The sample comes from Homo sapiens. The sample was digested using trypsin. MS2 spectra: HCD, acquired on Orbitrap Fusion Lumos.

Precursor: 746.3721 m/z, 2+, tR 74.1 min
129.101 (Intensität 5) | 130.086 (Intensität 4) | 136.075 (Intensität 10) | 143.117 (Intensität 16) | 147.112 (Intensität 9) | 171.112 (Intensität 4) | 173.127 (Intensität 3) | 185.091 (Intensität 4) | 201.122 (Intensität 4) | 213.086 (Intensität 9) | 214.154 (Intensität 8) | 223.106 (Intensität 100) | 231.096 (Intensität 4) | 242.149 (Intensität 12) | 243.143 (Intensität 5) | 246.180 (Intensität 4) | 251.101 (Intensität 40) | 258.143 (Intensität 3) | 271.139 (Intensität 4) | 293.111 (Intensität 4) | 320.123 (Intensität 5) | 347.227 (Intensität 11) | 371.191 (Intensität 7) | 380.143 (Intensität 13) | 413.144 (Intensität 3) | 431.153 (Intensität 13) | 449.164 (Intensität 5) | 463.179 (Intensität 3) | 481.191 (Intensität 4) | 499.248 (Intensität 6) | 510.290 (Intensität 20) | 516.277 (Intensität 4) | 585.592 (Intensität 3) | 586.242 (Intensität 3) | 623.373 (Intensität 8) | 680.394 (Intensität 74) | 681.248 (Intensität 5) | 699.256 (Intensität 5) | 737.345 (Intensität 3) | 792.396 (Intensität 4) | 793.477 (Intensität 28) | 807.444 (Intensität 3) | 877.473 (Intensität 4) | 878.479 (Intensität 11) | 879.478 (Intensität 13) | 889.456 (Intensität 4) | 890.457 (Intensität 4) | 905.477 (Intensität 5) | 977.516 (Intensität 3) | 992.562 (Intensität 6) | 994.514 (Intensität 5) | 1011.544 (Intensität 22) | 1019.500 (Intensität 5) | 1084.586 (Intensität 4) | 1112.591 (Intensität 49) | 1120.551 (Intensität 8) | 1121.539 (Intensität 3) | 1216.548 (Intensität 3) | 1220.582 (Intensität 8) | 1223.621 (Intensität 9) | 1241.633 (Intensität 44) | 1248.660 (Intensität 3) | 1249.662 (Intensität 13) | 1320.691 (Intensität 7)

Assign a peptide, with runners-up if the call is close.
SYETW(+31.99)IGIYTVK
Chance of being right: 90%
Close rivals: nothing close

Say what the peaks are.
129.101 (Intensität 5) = y1-18 | 130.086 (Intensität 4) = y1-17 | 136.075 (Intensität 10) = immonium Y | 143.117 (Intensität 16) = IG-28 internal | 147.112 (Intensität 9) = y1 | 171.112 (Intensität 4) = IG internal | 173.127 (Intensität 3) = TV-28 internal | 185.091 (Intensität 4) = ? | 201.122 (Intensität 4) = TV internal | 213.086 (Intensität 9) = ET-18 internal | 214.154 (Intensität 8) = ? | 223.106 (Intensität 100) = a2 | 231.096 (Intensität 4) = ET internal | 242.149 (Intensität 12) = ? | 243.143 (Intensität 5) = ? | 246.180 (Intensität 4) = y2 | 251.101 (Intensität 40) = b2 | 258.143 (Intensität 3) = ? | 271.139 (Intensität 4) = ? | 293.111 (Intensität 4) = YE internal | 320.123 (Intensität 5) = TW(+31.99) internal | 347.227 (Intensität 11) = y3 | 371.191 (Intensität 7) = ? | 380.143 (Intensität 13) = b3 | 413.144 (Intensität 3) = ? | 431.153 (Intensität 13) = ETW(+31.99)-18 internal | 449.164 (Intensität 5) = ETW(+31.99) internal | 463.179 (Intensität 3) = b4-18 | 481.191 (Intensität 4) = b4 | 499.248 (Intensität 6) = ? | 510.290 (Intensität 20) = y4 | 516.277 (Intensität 4) = ? | 585.592 (Intensität 3) = ? | 586.242 (Intensität 3) = ? | 623.373 (Intensität 8) = y5 | 680.394 (Intensität 74) = y6 | 681.248 (Intensität 5) = b5-18 | 699.256 (Intensität 5) = b5 | 737.345 (Intensität 3) = ? | 792.396 (Intensität 4) = ? | 793.477 (Intensität 28) = y7 | 807.444 (Intensität 3) = ? | 877.473 (Intensität 4) = ? | 878.479 (Intensität 11) = ? | 879.478 (Intensität 13) = ? | 889.456 (Intensität 4) = ? | 890.457 (Intensität 4) = ? | 905.477 (Intensität 5) = ? | 977.516 (Intensität 3) = ? | 992.562 (Intensität 6) = ? | 994.514 (Intensität 5) = y8-17 | 1011.544 (Intensität 22) = y8 | 1019.500 (Intensität 5) = ? | 1084.586 (Intensität 4) = ? | 1112.591 (Intensität 49) = y9 | 1120.551 (Intensität 8) = ? | 1121.539 (Intensität 3) = ? | 1216.548 (Intensität 3) = ? | 1220.582 (Intensität 8) = ? | 1223.621 (Intensität 9) = y10-18 | 1241.633 (Intensität 44) = y10 | 1248.660 (Intensität 3) = ? | 1249.662 (Intensität 13) = ? | 1320.691 (Intensität 7) = ?